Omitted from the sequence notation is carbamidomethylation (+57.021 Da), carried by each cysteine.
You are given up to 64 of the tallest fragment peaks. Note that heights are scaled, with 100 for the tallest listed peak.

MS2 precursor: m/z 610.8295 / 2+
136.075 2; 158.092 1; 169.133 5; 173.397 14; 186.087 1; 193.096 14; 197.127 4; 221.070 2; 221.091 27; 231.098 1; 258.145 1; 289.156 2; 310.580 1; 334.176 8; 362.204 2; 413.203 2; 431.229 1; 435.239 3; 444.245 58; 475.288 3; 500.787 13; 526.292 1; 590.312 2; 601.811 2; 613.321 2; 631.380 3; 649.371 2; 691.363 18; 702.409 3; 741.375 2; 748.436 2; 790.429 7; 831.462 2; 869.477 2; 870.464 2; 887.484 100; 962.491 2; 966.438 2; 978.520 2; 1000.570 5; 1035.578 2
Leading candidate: GYLPVTDLSQK 0.99
Chemical formula: C55H89N13O18
Calculated mass: 1219.6449 Da
Precursor error: -0.3 ppm
Backbone bonds with an ion: 7 of 10
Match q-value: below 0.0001
Taxon: Ferrimicrobium acidiphilum
Precursor neutral mass: 1219.644 Da
Cleavage: one end was not made by the enzyme
Explained peaks:
136.075 2 (immonium Y); 158.092 1 (n/a); 169.133 5 (int. PV-CO); 173.397 14 (n/a); 186.087 1 (n/a); 193.096 14 (a_2); 197.127 4 (int. PV); 221.070 2 (n/a); 221.091 27 (b_2); 231.098 1 (n/a); 258.145 1 (y_2-NH3); 289.156 2 (n/a); 310.580 1 (n/a); 334.176 8 (b_3); 362.204 2 (y_3); 413.203 2 (int. PVTD); 431.229 1 (b_4); 435.239 3 (y_8-H2O++); 444.245 58 (y_8++); 475.288 3 (y_4); 500.787 13 (y_9++); 526.292 1 (n/a); 590.312 2 (y_5); 601.811 2 (n/a); 613.321 2 (int. PVTDLS); 631.380 3 (n/a); 649.371 2 (n/a); 691.363 18 (y_6); 702.409 3 (n/a); 741.375 2 (n/a); 748.436 2 (n/a); 790.429 7 (y_7); 831.462 2 (n/a); 869.477 2 (y_8-H2O); 870.464 2 (y_8-NH3); 887.484 100 (y_8); 962.491 2 (n/a); 966.438 2 (n/a); 978.520 2 (n/a); 1000.570 5 (y_9); 1035.578 2 (n/a)

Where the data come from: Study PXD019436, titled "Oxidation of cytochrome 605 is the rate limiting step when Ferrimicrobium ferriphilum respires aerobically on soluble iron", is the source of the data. The biological source of the sample is Ferrimicrobium acidiphilum DSM 19497. The sample: run type: fraction series; strain: DSM 19497; material: cells; fraction: basic reverse phase fraction 01. Proteolytic enzyme: trypsin. Instrument: Orbitrap Fusion, HCD.